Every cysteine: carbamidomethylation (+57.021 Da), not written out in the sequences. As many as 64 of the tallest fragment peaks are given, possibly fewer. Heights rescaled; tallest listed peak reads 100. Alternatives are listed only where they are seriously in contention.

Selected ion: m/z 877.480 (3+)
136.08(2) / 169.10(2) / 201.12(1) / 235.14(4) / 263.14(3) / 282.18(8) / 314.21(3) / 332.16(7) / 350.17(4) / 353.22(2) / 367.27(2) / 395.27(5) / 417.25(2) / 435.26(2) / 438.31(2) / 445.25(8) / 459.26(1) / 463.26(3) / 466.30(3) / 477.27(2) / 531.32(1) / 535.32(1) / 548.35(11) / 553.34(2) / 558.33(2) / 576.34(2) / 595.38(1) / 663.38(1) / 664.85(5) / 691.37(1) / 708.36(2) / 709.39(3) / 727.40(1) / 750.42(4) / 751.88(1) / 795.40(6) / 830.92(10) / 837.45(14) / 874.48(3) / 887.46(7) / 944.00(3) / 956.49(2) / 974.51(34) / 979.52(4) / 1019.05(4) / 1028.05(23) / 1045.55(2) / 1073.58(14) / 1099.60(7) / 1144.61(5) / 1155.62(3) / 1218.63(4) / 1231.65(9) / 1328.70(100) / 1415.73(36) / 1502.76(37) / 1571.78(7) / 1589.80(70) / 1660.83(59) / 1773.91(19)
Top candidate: YVSLLPALLASSSPSAVHSSDFLLR
Estimated probability: 0.99
PTMs: none
Intensity explained: 93%
Neutral mass: 2629.418 Da
Order taken from the database: Y1-V2, F22-R25
Peak identities: 136.08 imm. Y | 169.10 internal-PA | 201.12 internal-SL | 235.14 a2+ | 263.14 b2+ | 282.18 internal-LPA | 314.21 internal-SLL | 332.16 b3-H2O+ | 350.17 b3+ | 395.27 internal-LLPA | 435.26 a4+ | 445.25 b4-H2O+ | 463.26 b4+ | 466.30 internal-PALLA | 548.35 y4+ | 553.34 internal-PALLAS | 558.33 b5-H2O+ | 576.34 b5+ | 663.38 y5+ | 664.85 y12++ | 708.36 y13++ | 750.42 y6+ | 751.88 y14++ | 795.40 y15++ | 830.92 y16++ | 837.45 y7+ | 887.46 y17++ | 944.00 y18++ | 956.49 y8-H2O+ | 974.51 y8+ | 979.52 y19++ | 1019.05 y20-H2O++ | 1028.05 y20++ | 1073.58 y9+ | 1144.61 y10+ | 1231.65 y11+ | 1328.70 y12+ | 1415.73 y13+ | 1502.76 y14+ | 1571.78 y15-H2O+ | 1589.80 y15+ | 1660.83 y16+ | 1773.91 y17+

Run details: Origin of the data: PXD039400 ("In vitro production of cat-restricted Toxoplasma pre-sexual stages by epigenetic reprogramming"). Species in the dataset: Homo sapiens and Toxoplasma gondii RH. Experimental condition: strain: RH AP2XII-1 mAID / AP2XI-2 mAID; material: infected human foreskin fibroblast cells; genotype: AP2XII-1 and AP2XI-2 conditional double knockdown (auxin-inducible degron); treatment: indole-3-acetic acid (AP2 depletion); time: 48 h; medium: DMEM with 10% fetal bovine serum. Enzyme used for proteolysis: trypsin. The peptides were measured on Q Exactive HF.